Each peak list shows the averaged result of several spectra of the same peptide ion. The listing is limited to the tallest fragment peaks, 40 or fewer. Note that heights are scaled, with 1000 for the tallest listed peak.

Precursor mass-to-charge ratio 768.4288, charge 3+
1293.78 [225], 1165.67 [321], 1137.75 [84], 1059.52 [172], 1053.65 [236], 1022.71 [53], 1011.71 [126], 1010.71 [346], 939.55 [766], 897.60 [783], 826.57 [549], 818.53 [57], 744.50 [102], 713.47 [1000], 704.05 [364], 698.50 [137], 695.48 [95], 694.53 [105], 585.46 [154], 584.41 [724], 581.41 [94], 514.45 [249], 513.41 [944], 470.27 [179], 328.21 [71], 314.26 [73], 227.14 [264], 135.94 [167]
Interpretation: RDAAALDPELLQLAELAPGALR, probability 0.90
Chemical formula: C101H171N29O32 | Matched intensity: 82% | Bonds covered: 8 of 21 | Order taken from the database: R1-D7, P8-E9, E15-L16, P18-R22
Ion assignments:
mz,ion
470.27,b9^2+
513.41,y5
514.45,y5 iso1
581.41,b6-NH3
584.41,y6
585.46,y6 iso1
704.05,b13^2+
713.47,b7
826.57,y8
897.60,y9
939.55,b9
1010.71,y10
1011.71,y10 iso1
1137.75,a11
1165.67,b11
1293.78,b12

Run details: Organism(s): Zea mays. Fragmented using HCD. The fragment scans are low resolution (about ±0.5 m/z).